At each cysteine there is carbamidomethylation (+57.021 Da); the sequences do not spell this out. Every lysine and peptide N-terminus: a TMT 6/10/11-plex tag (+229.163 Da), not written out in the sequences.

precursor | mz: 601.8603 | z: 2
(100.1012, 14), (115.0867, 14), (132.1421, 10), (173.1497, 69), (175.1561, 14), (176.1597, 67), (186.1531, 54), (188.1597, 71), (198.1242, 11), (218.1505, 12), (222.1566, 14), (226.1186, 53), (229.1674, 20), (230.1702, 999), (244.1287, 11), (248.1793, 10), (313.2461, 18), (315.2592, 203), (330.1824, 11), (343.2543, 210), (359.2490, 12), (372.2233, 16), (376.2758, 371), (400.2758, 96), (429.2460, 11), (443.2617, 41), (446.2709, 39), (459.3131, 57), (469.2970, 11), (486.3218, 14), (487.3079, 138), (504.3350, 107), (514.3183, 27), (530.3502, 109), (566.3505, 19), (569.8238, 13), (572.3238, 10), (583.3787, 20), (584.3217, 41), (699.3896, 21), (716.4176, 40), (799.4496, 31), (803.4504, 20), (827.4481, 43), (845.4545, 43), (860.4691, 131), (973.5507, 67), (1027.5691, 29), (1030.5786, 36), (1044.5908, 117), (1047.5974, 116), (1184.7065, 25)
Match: LGSDPQK
How sure: 98%
PTMs: only the fixed ones | Calculated monoisotopic mass: 1201.7072 Da | Error: -1.0 ppm | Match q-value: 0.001 | From protein: Cytosolic non-specific dipeptidase (CNDP2, Q96KP4) | Position in protein: 85-91 | Observed mass: 1201.706 Da
Matched peaks:
376.2758,y1
504.3350,y2
716.4176,y4
803.4504,y5
860.4691,y6
343.2543,b1
400.2758,b2
487.3079,b3
699.3896,b5
827.4481,b6
359.2490,y1-NH3
486.3218,y2-H2O
583.3787,y3-H2O
469.2970,b3-H2O
584.3217,b4-H2O
315.2592,a1
459.3131,a3
799.4496,a6
230.1702,cleaved tag

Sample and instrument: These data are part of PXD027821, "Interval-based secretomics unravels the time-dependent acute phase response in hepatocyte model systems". The sample comes from Homo sapiens. Sample conditions: material: secretome (cell culture supernatant). The peptides come from proteins digested with trypsin. The mass spectrometer was Q Exactive.